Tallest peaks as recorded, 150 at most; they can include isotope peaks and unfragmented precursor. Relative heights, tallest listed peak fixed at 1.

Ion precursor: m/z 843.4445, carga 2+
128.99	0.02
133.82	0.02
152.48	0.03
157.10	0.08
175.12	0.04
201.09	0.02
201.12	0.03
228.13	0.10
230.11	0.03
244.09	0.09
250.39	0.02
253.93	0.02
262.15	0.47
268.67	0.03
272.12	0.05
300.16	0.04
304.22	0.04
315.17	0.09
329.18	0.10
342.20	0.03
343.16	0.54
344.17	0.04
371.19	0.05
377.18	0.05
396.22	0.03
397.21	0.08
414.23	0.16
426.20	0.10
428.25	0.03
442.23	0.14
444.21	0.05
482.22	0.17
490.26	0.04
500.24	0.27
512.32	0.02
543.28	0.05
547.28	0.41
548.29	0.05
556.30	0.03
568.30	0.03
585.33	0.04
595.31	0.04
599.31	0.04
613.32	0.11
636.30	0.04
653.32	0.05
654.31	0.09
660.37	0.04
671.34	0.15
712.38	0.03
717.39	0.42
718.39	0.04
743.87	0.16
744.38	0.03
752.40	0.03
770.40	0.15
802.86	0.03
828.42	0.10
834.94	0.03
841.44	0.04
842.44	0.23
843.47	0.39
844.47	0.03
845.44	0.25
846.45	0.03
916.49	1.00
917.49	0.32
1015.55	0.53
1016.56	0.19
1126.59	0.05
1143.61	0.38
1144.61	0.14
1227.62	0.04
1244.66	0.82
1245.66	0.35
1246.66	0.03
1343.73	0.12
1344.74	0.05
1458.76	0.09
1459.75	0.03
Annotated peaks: 175.12: y1 +R | 262.15: y2 +S | 377.18: y3 +D | 490.26: y4 +L | 547.28: y5 +G | 660.37: y6 +I | 717.39: y7 +G | 845.44: y8 +Q | 916.49: y9 +A | 1015.55: y10 +V | 1143.61: y11 +Q | 1244.66: y12 +T | 1343.73: y13 +V | 1458.76: y14 +D | 157.10: b2 +VG | 228.13: b3 +A | 343.16: b4 +D | 442.23: b5 +V | 543.28: b6 +T | 671.34: b7 +Q | 770.40: b8 +V | 841.44: b9 +A | 828.42: y8-NH3 | 1126.59: y11-NH3 | 1227.62: y12-NH3 | 653.32: b7-H2O | 654.31: b7-NH3 | 752.40: b8-H2O | 315.17: a4 | 414.23: a5 | 834.94: precursor-NH3 2+ | 201.12: internal-VT | 230.11: internal-TQ | 244.09: internal-GAD | 329.18: internal-VTQ | 428.25: internal-VTQV | 444.21: internal-DVTQ | 344.17: b4 isotope | 548.29: y5 isotope | 718.39: y7 isotope | 846.45: y8 isotope | 917.49: y9 isotope | 1016.56: y10 isotope | 1144.61: y11 isotope | 1245.66: y12 isotope | 1246.66: y12 2nd isotope | 1344.74: y13 isotope | 1459.75: y14 isotope
Match: VGADVTQVAQGIGLDSR
Chance of being right: 99%
Molecular formula: C70H120N22O26 | Share of listed intensity explained: 78% | Taxon: Synechocystis sp. | Measured neutral mass: 1684.874 Da | Order taken from the database: V1-G2

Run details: Source organism: Synechocystis sp. PCC 6803 substr. GT-I. Experimental condition: strain: PCC 6803 substrain GT-I; material: cells; medium: BG-11; setting: turbidostat photobioreactor, artificial day-night light regime, 7% CO2. The proteins underwent trypsin digestion. Instrument: Q Exactive HF; fragmentation: HCD.